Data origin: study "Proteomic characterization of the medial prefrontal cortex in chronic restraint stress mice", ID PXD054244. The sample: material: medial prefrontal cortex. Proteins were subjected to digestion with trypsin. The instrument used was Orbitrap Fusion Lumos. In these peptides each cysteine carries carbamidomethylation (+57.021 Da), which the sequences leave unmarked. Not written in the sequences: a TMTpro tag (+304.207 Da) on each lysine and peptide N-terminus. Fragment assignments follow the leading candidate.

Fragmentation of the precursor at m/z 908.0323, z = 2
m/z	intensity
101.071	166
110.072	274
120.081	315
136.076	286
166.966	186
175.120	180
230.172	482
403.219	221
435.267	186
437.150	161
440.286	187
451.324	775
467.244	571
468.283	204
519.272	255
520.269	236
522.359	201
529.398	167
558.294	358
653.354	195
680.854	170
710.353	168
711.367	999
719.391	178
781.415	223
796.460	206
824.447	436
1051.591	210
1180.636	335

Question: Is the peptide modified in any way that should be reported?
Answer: No, there is none to report.

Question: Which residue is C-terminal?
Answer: K = lysine.

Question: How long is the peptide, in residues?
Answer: 10 amino acid residues.

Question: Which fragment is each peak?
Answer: 451.324 y1, 522.359 y2, 468.283 b1, 711.367 b3, 824.447 b4, 1051.591 b6, 1180.636 b7, 440.286 a1, 796.460 a4, 101.071 Q immonium, 136.076 Y immonium

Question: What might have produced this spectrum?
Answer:
- YQDILNEIAK - confident, 99%